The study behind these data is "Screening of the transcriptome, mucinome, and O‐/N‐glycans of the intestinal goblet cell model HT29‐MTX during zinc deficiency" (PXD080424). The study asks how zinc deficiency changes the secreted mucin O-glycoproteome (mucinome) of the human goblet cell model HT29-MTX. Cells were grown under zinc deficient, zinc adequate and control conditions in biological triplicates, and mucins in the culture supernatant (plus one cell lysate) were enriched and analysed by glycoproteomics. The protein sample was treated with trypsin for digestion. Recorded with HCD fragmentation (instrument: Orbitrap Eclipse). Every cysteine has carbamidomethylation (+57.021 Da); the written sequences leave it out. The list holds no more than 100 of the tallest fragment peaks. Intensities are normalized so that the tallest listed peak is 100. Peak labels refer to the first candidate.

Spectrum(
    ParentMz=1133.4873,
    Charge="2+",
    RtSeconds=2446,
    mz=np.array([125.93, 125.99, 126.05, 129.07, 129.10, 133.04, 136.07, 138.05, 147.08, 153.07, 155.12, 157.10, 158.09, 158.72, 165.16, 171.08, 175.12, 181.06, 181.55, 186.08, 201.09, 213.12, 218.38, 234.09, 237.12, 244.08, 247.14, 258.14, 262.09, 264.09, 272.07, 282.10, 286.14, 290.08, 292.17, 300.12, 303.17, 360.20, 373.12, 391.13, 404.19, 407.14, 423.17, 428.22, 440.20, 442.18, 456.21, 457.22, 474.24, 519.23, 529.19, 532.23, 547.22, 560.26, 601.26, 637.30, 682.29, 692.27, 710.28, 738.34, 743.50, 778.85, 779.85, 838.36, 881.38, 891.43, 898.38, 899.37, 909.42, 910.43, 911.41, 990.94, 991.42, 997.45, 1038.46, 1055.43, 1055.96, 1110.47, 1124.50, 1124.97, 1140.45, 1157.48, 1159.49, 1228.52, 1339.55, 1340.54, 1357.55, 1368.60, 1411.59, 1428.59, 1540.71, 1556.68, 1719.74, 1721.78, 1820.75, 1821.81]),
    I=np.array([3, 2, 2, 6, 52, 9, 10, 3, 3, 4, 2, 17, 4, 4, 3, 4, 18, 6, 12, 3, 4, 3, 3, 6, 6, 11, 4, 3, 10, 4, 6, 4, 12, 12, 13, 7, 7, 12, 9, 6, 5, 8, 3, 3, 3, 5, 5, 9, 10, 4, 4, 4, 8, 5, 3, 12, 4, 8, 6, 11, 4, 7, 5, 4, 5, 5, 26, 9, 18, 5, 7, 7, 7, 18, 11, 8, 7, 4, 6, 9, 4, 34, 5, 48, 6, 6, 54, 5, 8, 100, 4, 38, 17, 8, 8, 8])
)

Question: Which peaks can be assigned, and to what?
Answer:
- 129.10: a2
- 133.04: immonium C(cam)
- 136.07: immonium Y
- 157.10: b2
- 158.09: y1-NH3
- 175.12: y1
- 201.09: int. AE
- 234.09: int. CT-CO
- 244.08: int. CT-H2O
- 258.14: a3
- 262.09: int. CT
- 272.07: int. EC-H2O
- 286.14: b3
- 290.08: int. EC
- 292.17: int. YK
- 360.20: y3
- 373.12: int. ECT-H2O
- 391.13: int. ECT
- 457.22: y4-NH3
- 474.24: y4
- 519.23: a5
- 547.22: b5
- 637.30: y5
- 682.29: a6
- 692.27: b6-H2O
- 710.28: b6
- 738.34: y6
- 778.85: y13++
- 898.38: y7
- 909.42: b8
- 990.94: y16++
- 997.45: y8
- 1038.46: b9
- 1055.43: y17++
- 1124.50: precursor-H2O++
- 1124.97: precursor-NH3++
- 1140.45: y9-NH3
- 1157.48: y9
- 1228.52: y10
- 1339.55: y11-H2O
- 1340.54: y11-NH3
- 1357.55: y11
- 1368.60: b12
- 1411.59: y12-NH3
- 1428.59: y12
- 1556.68: y13
- 1719.74: y14

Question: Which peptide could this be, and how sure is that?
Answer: GVECTYKAEACVCTYNGQR
ID confidence: 99%